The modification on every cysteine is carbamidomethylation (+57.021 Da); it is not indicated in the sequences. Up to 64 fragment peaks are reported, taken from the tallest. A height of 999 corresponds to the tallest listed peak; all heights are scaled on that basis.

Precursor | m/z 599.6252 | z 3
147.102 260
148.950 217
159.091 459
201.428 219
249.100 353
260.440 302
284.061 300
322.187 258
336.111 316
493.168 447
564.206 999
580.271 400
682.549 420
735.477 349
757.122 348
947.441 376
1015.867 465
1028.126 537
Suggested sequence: [Gln->pyro-Glu]-QHEDAIQWLLEEFR, good
PTMs: cyclisation to pyroglutamate on the N-terminus; Elemental formula: C82H117N21O25; Mass error: +0.5 ppm; Share of listed intensity explained: 42%; Backbone bonds with an ion: 5 of 13; Taxon: Madurella mycetomatis; Observed mass: 1795.854 Da
Identified fragments: y2 at 322.187, y4 at 580.271, b2 at 249.100, b4 at 493.168, b5 at 564.206, immonium W at 159.091

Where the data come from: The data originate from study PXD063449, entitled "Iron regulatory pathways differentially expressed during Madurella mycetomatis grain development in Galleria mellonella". The sample was prepared from Madurella mycetomatis. Sample conditions: strain: MM55; material: mycelia; treatment: iron limitation; time: 7 days; medium: iron-deplete yeast nitrogen base with glucose and glutamine, pH 6.5; extract: SDS lysate, FASP tryptic digest. Proteins were proteolysed with trypsin. Spectra were recorded on Q Exactive using HCD fragmentation.